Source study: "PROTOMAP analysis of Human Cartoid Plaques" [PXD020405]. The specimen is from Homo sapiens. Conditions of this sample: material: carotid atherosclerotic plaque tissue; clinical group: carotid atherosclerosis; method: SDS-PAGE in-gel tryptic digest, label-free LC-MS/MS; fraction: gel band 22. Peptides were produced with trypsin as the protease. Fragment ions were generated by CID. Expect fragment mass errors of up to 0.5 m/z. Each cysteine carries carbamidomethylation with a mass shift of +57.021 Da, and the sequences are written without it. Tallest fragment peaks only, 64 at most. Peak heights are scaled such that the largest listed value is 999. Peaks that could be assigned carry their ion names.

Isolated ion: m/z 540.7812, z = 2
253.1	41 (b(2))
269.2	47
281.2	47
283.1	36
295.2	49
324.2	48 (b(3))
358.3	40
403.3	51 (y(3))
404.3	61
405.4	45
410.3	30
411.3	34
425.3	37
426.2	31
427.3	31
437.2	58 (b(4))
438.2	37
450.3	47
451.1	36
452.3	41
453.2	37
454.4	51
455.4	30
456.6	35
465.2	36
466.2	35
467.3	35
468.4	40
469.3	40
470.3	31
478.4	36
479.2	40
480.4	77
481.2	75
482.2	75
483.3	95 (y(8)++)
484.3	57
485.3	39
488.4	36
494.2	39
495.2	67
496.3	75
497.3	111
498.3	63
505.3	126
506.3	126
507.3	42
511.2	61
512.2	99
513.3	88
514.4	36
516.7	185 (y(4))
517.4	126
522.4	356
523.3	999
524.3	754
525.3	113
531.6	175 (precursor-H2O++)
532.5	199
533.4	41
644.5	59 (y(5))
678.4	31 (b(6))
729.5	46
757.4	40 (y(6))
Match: [Formyl]-SHALQLNNR (confidence 0.35)
Measured neutral mass: 1079.548 Da